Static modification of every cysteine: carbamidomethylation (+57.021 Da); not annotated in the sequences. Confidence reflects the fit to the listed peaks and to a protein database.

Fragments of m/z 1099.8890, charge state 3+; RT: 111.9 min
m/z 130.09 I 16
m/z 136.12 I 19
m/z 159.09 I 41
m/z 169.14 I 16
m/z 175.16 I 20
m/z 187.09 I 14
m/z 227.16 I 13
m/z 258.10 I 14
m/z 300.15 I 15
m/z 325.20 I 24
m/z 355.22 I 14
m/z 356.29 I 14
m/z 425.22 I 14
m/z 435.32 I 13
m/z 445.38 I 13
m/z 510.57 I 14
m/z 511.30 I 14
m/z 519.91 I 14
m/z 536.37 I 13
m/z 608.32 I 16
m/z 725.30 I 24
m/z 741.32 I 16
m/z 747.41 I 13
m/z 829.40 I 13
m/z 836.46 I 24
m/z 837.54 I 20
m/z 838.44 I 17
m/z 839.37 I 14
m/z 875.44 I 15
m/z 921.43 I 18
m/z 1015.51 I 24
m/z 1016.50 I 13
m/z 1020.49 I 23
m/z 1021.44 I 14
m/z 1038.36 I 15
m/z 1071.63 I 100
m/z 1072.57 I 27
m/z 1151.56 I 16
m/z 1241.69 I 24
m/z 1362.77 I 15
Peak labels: y(1)-NH3 = 130.09; Y immonium = 136.12; W immonium = 159.09; b(9)++ = 519.91; y(10)++ = 536.37; b(6) = 725.30; y(7) = 747.41; y(8) = 875.44; b(8)-H2O = 921.43; b(9) = 1038.36; y(10) = 1071.63; y(10) M+1 = 1072.57; b(10) = 1151.56; y(12) = 1241.69
Putative peptide: DLHDDEITVLEGWAGELYGIPVQSTIDAIK
Posterior probability: 90%
Precursor mass error: -0.0 ppm
Bond coverage: 7 of 29
Order not shown by the fragments: D1-E6, I7-V9, E11-Y18, G19-I20, P21-V22, S24-K30

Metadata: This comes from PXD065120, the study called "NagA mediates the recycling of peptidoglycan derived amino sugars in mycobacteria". The biological source of the sample is Mycolicibacterium smegmatis. Recorded for this sample: material: whole cells; medium: Middlebrook 7H9; time: mid-exponential phase (OD600 0.8); genotype: wild type. Proteolysis was carried out with trypsin. Spectra from Orbitrap Fusion. Low-resolution MS/MS; allow 0.5 m/z on fragment masses.